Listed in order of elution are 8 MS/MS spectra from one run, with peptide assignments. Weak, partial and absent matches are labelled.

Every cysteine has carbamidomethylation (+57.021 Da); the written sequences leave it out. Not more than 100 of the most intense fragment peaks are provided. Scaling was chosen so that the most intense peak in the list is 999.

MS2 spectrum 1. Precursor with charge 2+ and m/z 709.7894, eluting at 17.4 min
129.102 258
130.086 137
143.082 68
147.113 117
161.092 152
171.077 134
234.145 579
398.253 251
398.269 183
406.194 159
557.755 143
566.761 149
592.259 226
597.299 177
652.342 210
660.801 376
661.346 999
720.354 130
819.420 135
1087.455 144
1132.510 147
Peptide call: STES(+79.97)DVKADGDSK 65% / ST(+79.97)ESDVKADGDSK 20% / S(+79.97)TESDVKADGDSK 10%
Identified fragments (first sequence): 129.102 -> y1-H2O+ | 130.086 -> y1-NH3+ | 147.113 -> y1+ | 161.092 -> a2+ | 171.077 -> b2-H2O+ | 234.145 -> y2+ | 406.194 -> y4+ | 566.761 -> y11-H3PO4++ | 592.259 -> y6+ | 660.801 -> parent-H3PO4++ | 720.354 -> y7+ | 819.420 -> y8+ | 1087.455 -> b11-H3PO4+ | 1132.510 -> y11-H3PO4+

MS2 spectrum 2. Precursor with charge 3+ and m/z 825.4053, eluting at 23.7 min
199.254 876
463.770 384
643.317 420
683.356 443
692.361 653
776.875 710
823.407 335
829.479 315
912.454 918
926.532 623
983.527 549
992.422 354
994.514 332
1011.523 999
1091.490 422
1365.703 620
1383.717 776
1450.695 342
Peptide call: RSSQPSPTAVPASDS(+79.97)PPTKQEVK 45% / RSSQPSPTAVPAS(+79.97)DSPPTKQEVK 10%
Identified fragments (first sequence): 463.770 -> y8++ | 643.317 -> b6+ | 683.356 -> y13-H3PO4++ | 823.407 -> b8-H2O+ | 829.479 -> y7+ | 912.454 -> b9+ | 926.532 -> y8+ | 983.527 -> a10+ | 1011.523 -> b10+ | 1365.703 -> y13-H3PO4+ | 1450.695 -> b15-H3PO4+

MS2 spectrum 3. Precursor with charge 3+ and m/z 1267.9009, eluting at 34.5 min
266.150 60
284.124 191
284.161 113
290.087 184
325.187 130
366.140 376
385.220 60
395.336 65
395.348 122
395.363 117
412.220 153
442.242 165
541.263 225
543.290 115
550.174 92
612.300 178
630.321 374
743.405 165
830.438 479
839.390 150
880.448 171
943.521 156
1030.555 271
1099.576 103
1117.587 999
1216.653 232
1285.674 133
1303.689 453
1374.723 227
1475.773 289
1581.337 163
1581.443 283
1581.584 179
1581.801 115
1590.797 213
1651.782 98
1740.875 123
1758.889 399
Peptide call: SPVQEASS(+79.97)ATDTDTNSQEDPADTASVSSLSLSTGHTK 25% / SPVQEASSATDTDTNS(+79.97)QEDPADTASVSSLSLSTGHTK 25% / SPVQEAS(+79.97)SATDTDTNSQEDPADTASVSSLSLSTGHTK 10% / SPVQEASSATDT(+79.97)DTNSQEDPADTASVSSLSLSTGHTK 10%
Identified fragments (first sequence): 266.150 -> b3-H2O+ | 284.124 -> int DPA | 284.161 -> b3+ | 325.187 -> int PVQ | 385.220 -> y3+ | 412.220 -> b4+ | 442.242 -> y4+ | 541.263 -> b5+ | 543.290 -> y5+ | 612.300 -> b6+ | 630.321 -> y6+ | 743.405 -> y7+ | 830.438 -> y8+ | 839.390 -> b9-H3PO4+ | 943.521 -> y9+ | 1030.555 -> y10+ | 1099.576 -> y11-H2O+ | 1117.587 -> y11+ | 1216.653 -> y12+ | 1285.674 -> y13-H2O+ | 1303.689 -> y13+ | 1374.723 -> y14+ | 1475.773 -> y15+ | 1590.797 -> y16+ | 1740.875 -> y18-H2O+ | 1758.889 -> y18+

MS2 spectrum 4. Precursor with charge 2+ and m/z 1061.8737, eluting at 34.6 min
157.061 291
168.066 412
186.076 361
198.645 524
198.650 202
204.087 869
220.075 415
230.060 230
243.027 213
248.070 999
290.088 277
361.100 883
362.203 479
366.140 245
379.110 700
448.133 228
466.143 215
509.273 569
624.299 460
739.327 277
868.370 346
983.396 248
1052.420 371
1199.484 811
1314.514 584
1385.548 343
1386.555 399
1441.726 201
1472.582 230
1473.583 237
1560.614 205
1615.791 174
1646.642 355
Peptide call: CSMSSSADFS(+79.97)DEDDFSQK 99%
Formula: C81H120N21O40PS2
Theoretical neutral mass: 2121.7180 Da
Bond coverage: 9 of 17
Order not shown by the fragments: C1-S2, S5-S10, S16-K18
Identified fragments: 220.075 -> a2+ | 230.060 -> b2-H2O+ | 248.070 -> b2+ | 361.100 -> b3-H2O+ | 362.203 -> y3+ | 379.110 -> b3+ | 448.133 -> b4-H2O+ | 466.143 -> b4+ | 509.273 -> y4+ | 624.299 -> y5+ | 739.327 -> y6+ | 868.370 -> y7+ | 983.396 -> y8+ | 1052.420 -> y9-H3PO4+ | 1199.484 -> y10-H3PO4+ | 1314.514 -> y11-H3PO4+ | 1385.548 -> y12-H3PO4+ | 1386.555 -> y12-H3PO4+ isotope | 1472.582 -> y13-H3PO4+ | 1473.583 -> y13-H3PO4+ isotope | 1646.642 -> y15-H3PO4+

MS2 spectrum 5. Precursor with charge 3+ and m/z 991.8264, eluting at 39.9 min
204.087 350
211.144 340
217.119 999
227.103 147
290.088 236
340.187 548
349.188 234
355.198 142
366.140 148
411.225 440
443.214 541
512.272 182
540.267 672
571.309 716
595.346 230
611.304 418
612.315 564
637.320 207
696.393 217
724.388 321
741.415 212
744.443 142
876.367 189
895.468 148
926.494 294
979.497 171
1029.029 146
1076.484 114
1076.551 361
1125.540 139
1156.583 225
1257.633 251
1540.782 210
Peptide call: ALPLEAEPPPGPPS(+79.97)PSVTTEGQAVKPEPT 85%
Formula: C129H206N31O47P
Theoretical neutral mass: 2972.4420 Da
Bond coverage: 10 of 28
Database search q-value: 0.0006
Order not shown by the fragments: A1-A6, P8-S14, P15-V17, T19-E20, G21-Q22, A23-V24, P26-E27, P28-T29
Identified fragments: 211.144 -> int LP | 217.119 -> y2+ | 227.103 -> int EP | 340.187 -> int PLE | 349.188 -> int PPPG | 355.198 -> int KPE | 411.225 -> int PLEA | 443.214 -> y4+ | 540.267 -> int PLEAE | 571.309 -> y5+ | 595.346 -> b6+ | 637.320 -> int PLEAEP | 696.393 -> a7+ | 724.388 -> b7+ | 741.415 -> y7+ | 926.494 -> y9+ | 979.497 -> y20-H3PO4++ | 1076.551 -> y22-H3PO4++ | 1125.540 -> y22++ | 1156.583 -> y11+ | 1257.633 -> y12+ | 1540.782 -> y15+

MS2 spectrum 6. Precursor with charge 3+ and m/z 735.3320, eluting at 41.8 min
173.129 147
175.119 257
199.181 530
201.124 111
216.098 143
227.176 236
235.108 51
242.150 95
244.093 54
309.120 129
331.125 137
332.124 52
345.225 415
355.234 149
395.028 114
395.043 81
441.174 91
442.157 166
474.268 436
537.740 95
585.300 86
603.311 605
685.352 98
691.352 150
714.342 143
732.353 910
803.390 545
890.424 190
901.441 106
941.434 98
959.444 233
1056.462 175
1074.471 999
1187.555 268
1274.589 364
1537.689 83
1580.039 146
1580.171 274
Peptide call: ILQSQDFSLDS(+79.97)SAEEEGLR 98%
Formula: C89H143N24O39P
Theoretical neutral mass: 2202.9682 Da
Bond coverage: 10 of 18
Order not shown by the fragments: S4-D6, F7-S11, G17-L18
Identified fragments: 173.129 -> int SL-CO | 175.119 -> y1+ | 199.181 -> a2+ | 201.124 -> int SL | 216.098 -> int QS | 227.176 -> b2+ | 235.108 -> int FS | 242.150 -> int LQ | 244.093 -> int QD | 331.125 -> int SQD | 345.225 -> y3+ | 355.234 -> b3+ | 474.268 -> y4+ | 537.740 -> y10-H3PO4++ | 585.300 -> y5-H2O+ | 603.311 -> y5+ | 685.352 -> b6+ | 714.342 -> y6-H2O+ | 732.353 -> y6+ | 803.390 -> y7+ | 890.424 -> y8+ | 901.441 -> b8-H2O+ | 959.444 -> y9-H3PO4+ | 1074.471 -> y10-H3PO4+ | 1187.555 -> y11-H3PO4+ | 1274.589 -> y12-H3PO4+

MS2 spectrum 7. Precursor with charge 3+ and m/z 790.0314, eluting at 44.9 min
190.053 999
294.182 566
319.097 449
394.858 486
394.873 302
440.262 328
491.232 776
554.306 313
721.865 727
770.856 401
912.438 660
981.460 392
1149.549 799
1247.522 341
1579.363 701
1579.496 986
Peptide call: (+42.01)-M(+15.99)ETPTPLPPVPAS(+79.97)PTCNPAPR 90%
Formula: C99H159N26O35PS2
Theoretical neutral mass: 2367.0640 Da
Bond coverage: 7 of 20
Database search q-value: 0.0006
Order not shown by the fragments: T3-L7, P8-V10, P11-S13, P14-C16, P18-R21
Identified fragments: 190.053 -> b1+ | 294.182 -> int PPV | 319.097 -> b2+ | 440.262 -> y4+ | 491.232 -> y9-H3PO4++ | 554.306 -> y5+ | 721.865 -> y14-H3PO4++ | 770.856 -> y14++ | 912.438 -> y8+ | 981.460 -> y9-H3PO4+ | 1149.549 -> y11-H3PO4+ | 1247.522 -> y11+

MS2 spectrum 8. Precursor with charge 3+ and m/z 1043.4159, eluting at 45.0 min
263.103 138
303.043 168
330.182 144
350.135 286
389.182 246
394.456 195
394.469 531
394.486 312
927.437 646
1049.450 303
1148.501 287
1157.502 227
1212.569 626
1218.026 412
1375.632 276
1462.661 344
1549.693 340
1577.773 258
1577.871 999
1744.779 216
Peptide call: LSFDSS(+79.97)PTSS(+79.97)TDGHSSYGLDSGFCTISR 10% / LSFDSS(+79.97)PTS(+79.97)STDGHSSYGLDSGFCTISR 10% / LSFDSS(+79.97)PT(+79.97)SSTDGHSSYGLDSGFCTISR 5% / LSFDSS(+79.97)PTSST(+79.97)DGHSSYGLDSGFCTISR 5%
Identified fragments (first sequence): 330.182 -> b3-H2O+ | 350.135 -> int SFD | 927.437 -> y8+ | 1157.502 -> y22-H3PO4++ | 1212.569 -> y11+ | 1375.632 -> y12+ | 1462.661 -> y13+ | 1549.693 -> y14+

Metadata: The biological source of the sample is Homo sapiens. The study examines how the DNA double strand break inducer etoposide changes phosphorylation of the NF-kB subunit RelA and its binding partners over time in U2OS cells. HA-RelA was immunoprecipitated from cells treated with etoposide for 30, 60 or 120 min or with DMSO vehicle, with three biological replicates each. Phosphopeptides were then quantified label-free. Digest: trypsin. Measured on Q Exactive HF (HCD).